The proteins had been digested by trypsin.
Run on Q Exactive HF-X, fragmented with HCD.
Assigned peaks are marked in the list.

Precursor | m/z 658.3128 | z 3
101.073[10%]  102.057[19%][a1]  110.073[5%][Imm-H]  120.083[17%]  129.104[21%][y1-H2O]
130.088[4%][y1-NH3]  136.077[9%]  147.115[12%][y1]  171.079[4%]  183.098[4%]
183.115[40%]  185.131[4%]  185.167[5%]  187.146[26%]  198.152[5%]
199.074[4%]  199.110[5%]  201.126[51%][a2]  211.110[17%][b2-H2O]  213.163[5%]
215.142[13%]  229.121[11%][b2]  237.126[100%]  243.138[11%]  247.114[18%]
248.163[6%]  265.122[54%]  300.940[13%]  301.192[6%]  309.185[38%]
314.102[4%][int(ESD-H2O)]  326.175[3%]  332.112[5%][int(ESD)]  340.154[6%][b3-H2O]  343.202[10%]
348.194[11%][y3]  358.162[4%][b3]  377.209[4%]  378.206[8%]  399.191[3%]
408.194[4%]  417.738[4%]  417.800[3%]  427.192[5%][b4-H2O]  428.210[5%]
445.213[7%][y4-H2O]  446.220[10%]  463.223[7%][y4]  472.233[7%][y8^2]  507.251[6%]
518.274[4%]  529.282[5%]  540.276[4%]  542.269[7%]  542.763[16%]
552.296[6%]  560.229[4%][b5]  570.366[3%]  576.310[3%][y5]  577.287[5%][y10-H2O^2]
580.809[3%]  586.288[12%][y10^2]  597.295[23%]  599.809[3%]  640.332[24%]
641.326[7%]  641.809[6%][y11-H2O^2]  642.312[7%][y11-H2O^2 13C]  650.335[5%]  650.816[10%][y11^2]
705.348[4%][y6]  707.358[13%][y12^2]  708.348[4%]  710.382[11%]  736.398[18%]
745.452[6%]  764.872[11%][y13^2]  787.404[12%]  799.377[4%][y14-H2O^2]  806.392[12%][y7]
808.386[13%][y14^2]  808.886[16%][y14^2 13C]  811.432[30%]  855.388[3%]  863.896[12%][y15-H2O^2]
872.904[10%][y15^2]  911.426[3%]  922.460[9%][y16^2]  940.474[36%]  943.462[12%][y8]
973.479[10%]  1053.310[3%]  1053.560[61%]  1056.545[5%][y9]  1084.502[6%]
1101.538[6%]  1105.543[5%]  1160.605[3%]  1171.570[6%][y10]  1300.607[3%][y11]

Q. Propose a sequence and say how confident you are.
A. EVESDLEDIHTELDSNK
P(correct): 0.99
Further peaks fit a co-eluting peptide: TIQWFPGHMAK, 2+, precursor 658.35. Ions: b2 215.142, b3 343.202, b4 529.282, y6 640.332, y7 787.404, y8 973.479, y9 1101.538